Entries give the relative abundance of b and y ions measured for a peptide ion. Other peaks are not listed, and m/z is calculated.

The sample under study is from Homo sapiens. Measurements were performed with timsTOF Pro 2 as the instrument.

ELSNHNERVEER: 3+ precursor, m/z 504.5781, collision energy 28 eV
m/z 304.162 intensidad 5 (y2)
m/z 409.212 intensidad 23 (y6²⁺)
m/z 444.209 intensidad 18 (b4)
m/z 534.763 intensidad 28 (y8²⁺)
m/z 591.784 intensidad 14 (y9²⁺)
m/z 635.300 intensidad 100 (y10²⁺)

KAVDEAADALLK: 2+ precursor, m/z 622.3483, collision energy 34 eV
m/z 260.197 intensidad 75 (y2)
m/z 299.208 intensidad 75 (b3)
m/z 373.281 intensidad 19 (y3)
m/z 414.235 intensidad 86 (b4)
m/z 543.277 intensidad 18 (b5)
m/z 559.345 intensidad 100 (y5)
m/z 685.352 intensidad 53 (b7)
m/z 701.419 intensidad 40 (y7)
m/z 800.378 intensidad 56 (b8)
m/z 871.416 intensidad 21 (b9)
m/z 945.489 intensidad 21 (y9)
m/z 984.500 intensidad 56 (b10)
m/z 1044.557 intensidad 44 (y10)
m/z 1097.584 intensidad 51 (b11)
m/z 1115.594 intensidad 81 (y11)

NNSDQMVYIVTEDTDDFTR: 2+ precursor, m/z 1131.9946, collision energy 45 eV
m/z 276.167 intensidad 100 (y2)
m/z 431.152 intensidad 79 (b4)
m/z 538.262 intensidad 56 (y4)
m/z 559.211 intensidad 55 (b5)
m/z 690.251 intensidad 57 (b6)
m/z 789.320 intensidad 42 (b7)
m/z 952.383 intensidad 44 (b8)
m/z 998.406 intensidad 51 (y8)
m/z 1065.467 intensidad 14 (b9)
m/z 1099.454 intensidad 12 (y9)
m/z 1164.535 intensidad 29 (b10)
m/z 1198.522 intensidad 29 (y10)
m/z 1311.606 intensidad 33 (y11)
m/z 1474.670 intensidad 30 (y12)
m/z 1573.738 intensidad 35 (y13)

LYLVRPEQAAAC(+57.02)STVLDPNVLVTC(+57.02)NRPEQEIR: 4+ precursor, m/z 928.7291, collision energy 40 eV
m/z 277.155 intensidad 50 (b2)
m/z 489.307 intensidad 16 (b4)
m/z 521.275 intensidad 16 (y8²⁺)
m/z 535.803 intensidad 100 (b9²⁺)
m/z 545.304 intensidad 24 (y4)
m/z 571.322 intensidad 28 (b10²⁺)
m/z 601.291 intensidad 17 (y9²⁺)
m/z 606.840 intensidad 22 (b11²⁺)
m/z 645.408 intensidad 29 (b5)
m/z 686.856 intensidad 46 (b12²⁺)
m/z 757.891 intensidad 6 (y12²⁺)
m/z 771.400 intensidad 25 (y6)
m/z 830.430 intensidad 6 (b15²⁺)
m/z 871.504 intensidad 30 (b7)
m/z 912.973 intensidad 23 (y15²⁺)
m/z 927.501 intensidad 27 (y7)
m/z 970.486 intensidad 40 (y16²⁺)
m/z 999.562 intensidad 13 (b8)
m/z 1027.028 intensidad 29 (y17²⁺)
m/z 1050.033 intensidad 18 (b19²⁺)
m/z 1070.599 intensidad 22 (b9)
m/z 1076.563 intensidad 25 (y18²⁺)
m/z 1127.086 intensidad 8 (y19²⁺)
m/z 1141.636 intensidad 42 (b10)
m/z 1170.602 intensidad 7 (y20²⁺)
m/z 1212.674 intensidad 6 (b11)
m/z 1250.618 intensidad 21 (y21²⁺)
m/z 1286.136 intensidad 12 (y22²⁺)
m/z 1321.655 intensidad 6 (y23²⁺)
m/z 1372.704 intensidad 18 (b12)

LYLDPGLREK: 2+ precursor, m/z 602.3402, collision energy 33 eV
m/z 277.155 intensidad 10 (b2)
m/z 390.239 intensidad 26 (b3)
m/z 505.266 intensidad 16 (b4)
m/z 545.341 intensidad 9 (y4)
m/z 602.362 intensidad 10 (y5)
m/z 699.415 intensidad 100 (y6)
m/z 814.442 intensidad 4 (y7)
m/z 927.526 intensidad 16 (y8)
m/z 928.525 intensidad 4 (b8)

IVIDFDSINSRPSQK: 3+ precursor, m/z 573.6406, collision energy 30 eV
m/z 275.171 intensidad 26 (y2)
m/z 459.256 intensidad 95 (y4)
m/z 508.778 intensidad 93 (y9²⁺)
m/z 566.291 intensidad 70 (y10²⁺)
m/z 615.357 intensidad 12 (y5)
m/z 639.826 intensidad 100 (y11²⁺)
m/z 697.339 intensidad 41 (y12²⁺)
m/z 702.389 intensidad 10 (y6)
m/z 753.881 intensidad 39 (y13²⁺)
m/z 803.415 intensidad 9 (y14²⁺)
m/z 816.432 intensidad 58 (y7)
m/z 929.516 intensidad 32 (y8)
m/z 1016.548 intensidad 20 (y9)
m/z 1131.575 intensidad 50 (y10)
m/z 1278.644 intensidad 9 (y11)
m/z 1393.671 intensidad 28 (y12)

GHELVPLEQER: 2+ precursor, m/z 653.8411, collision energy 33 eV
m/z 324.130 intensidad 46 (b3)
m/z 432.220 intensidad 15 (y3)
m/z 437.214 intensidad 55 (b4)
m/z 536.283 intensidad 33 (b5)
m/z 561.263 intensidad 5 (y4)
m/z 674.347 intensidad 11 (y5)
m/z 746.420 intensidad 18 (b7)
m/z 771.400 intensidad 100 (y6)
m/z 870.468 intensidad 24 (y7)
m/z 983.552 intensidad 9 (y8)
m/z 1112.595 intensidad 26 (y9)
m/z 1249.654 intensidad 10 (y10)

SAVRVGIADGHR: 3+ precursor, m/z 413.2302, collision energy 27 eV
m/z 257.161 intensidad 21 (b5²⁺)
m/z 258.145 intensidad 31 (b3)
m/z 312.178 intensidad 39 (y2)
m/z 363.188 intensidad 22 (y7²⁺)
m/z 369.199 intensidad 70 (y3)
m/z 484.226 intensidad 22 (y4)
m/z 532.286 intensidad 13 (b11²⁺)
m/z 555.263 intensidad 100 (y5)
m/z 668.347 intensidad 27 (y6)
m/z 725.369 intensidad 37 (y7)